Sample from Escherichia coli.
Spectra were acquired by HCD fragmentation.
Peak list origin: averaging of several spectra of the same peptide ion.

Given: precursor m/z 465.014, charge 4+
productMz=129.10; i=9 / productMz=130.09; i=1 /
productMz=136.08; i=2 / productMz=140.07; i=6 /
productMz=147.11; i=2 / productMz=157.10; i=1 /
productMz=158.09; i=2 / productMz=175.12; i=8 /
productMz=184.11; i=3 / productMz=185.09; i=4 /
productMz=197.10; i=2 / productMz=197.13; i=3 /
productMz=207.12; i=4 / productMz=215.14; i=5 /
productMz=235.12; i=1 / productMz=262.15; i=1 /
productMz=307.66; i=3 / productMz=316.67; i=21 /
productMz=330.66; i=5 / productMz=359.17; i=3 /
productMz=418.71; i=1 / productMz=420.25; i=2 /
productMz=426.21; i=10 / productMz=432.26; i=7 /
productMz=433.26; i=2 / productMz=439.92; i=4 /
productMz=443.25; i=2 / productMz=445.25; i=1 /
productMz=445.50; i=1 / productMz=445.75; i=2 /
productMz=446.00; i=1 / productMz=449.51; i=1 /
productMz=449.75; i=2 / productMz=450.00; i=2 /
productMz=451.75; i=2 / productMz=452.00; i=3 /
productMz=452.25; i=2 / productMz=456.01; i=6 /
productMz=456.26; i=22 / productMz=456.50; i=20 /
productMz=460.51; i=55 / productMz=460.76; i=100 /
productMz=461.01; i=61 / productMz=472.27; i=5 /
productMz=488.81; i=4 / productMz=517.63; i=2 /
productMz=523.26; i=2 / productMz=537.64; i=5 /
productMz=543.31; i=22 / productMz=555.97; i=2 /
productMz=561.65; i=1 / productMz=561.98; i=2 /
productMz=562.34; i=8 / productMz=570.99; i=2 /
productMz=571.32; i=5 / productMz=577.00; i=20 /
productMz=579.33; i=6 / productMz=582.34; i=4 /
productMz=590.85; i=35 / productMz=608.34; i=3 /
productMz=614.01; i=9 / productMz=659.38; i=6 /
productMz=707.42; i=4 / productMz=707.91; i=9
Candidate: QTGRPHGFLRKFGLSR
Posterior probability: 99%
Share of listed intensity explained: 71%
Cleavages seen: 12 of 15
From protein: Small ribosomal subunit protein uS14 (rpsN, P0AG59)
Position in protein: 66-81
Protein's organism: Escherichia coli
Order not fixed by the main ion series: G3-R4, L9-R10, G13-L14
Peak identities:
158.09	y1-NH3
175.12	y1
207.12	internal PH-CO
235.12	internal PH
262.15	y2
330.66	b6-NH3²⁺
359.17	b7-NH3²⁺
426.21	b4-NH3
432.26	y4
433.26	y4 isotope
439.92	y11³⁺
460.51	parent-H2O⁴⁺
460.76	parent-NH3⁴⁺
461.01	parent-NH3⁴⁺ isotope
472.27	y12³⁺
488.81	y8²⁺
523.26	b5-NH3
543.31	y14³⁺
561.65	b15³⁺
561.98	b15³⁺ isotope
562.34	y9²⁺
577.00	y15³⁺
579.33	y5
582.34	y10-NH3²⁺
590.85	y10²⁺
659.38	y11²⁺
707.42	y6
707.91	y12²⁺